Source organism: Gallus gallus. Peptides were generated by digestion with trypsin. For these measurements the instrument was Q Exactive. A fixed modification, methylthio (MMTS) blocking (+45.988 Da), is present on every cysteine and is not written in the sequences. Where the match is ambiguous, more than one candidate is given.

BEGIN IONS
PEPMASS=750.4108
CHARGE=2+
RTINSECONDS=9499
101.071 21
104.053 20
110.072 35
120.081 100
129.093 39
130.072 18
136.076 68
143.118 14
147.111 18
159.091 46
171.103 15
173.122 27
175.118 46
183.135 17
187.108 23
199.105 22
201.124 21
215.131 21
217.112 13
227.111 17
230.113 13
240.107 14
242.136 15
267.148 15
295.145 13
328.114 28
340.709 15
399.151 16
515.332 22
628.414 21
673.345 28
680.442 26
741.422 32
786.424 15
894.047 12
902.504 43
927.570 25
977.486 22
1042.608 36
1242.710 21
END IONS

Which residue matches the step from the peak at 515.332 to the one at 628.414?
The match is leucine or isoleucine (L/I): gap 113.082, residue mass 113.084.

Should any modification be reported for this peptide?
No, none.

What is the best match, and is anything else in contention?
{"QETVDWLLGLAVR": "99%"}

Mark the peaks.
159.09  immonium W
175.12  y1
1042.61  y9
741.42  prec-H2O^2+
927.57  y8
515.33  y5
628.41  y6
1242.71  y11
101.07  a1
230.11  a2

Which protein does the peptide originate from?
RNA transcription, translation and transport factor protein (RTRAF, A0A8V0Z4D7), residues 80 to 92 (other genes whose proteins hold it: 1).

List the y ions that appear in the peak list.
y1, y5, y6, y8, y9 and y11.